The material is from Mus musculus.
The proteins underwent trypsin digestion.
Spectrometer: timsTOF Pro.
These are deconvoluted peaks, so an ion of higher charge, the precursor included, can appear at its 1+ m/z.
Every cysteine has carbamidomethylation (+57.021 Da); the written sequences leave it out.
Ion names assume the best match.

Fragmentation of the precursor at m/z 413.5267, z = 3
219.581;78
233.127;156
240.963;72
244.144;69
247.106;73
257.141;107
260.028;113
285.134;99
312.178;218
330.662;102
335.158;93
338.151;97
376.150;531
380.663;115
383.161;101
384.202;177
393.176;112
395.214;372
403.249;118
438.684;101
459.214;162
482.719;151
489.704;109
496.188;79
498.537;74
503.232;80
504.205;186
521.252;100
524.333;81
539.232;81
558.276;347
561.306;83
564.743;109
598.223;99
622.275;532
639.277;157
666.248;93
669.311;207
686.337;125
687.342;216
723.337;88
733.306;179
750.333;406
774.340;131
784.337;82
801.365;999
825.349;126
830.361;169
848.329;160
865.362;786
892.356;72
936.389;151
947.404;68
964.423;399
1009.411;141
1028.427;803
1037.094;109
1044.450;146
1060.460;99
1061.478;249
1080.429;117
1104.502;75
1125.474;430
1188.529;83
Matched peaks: {"801.365": "y6-CH4SO", "1028.427": "y7", "865.362": "y6", "622.275": "y4", "376.150": "internal-PYD", "1125.474": "y8", "750.333": "y5", "964.423": "y7-CH4SO", "395.214": "y3-CH4SO", "558.276": "y4-CH4SO", "1061.478": "y8-CH4SO", "312.178": "y2", "504.205": "internal-PYDQ", "733.306": "y5-NH3", "459.214": "y3", "848.329": "y6-NH3", "686.337": "y5-CH4SO"}
Putative IDs:
* LPYDQYM(+15.99)HR [0.99]
Mods: oxidation on M7; Calculated mass: 1237.5550 Da; Precursor mass error: +2.6 ppm; Explained intensity: 57%; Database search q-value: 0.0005; Protein's organism: Mus musculus; Cleavage: one end was not made by the enzyme; Order taken from the database: H8-R9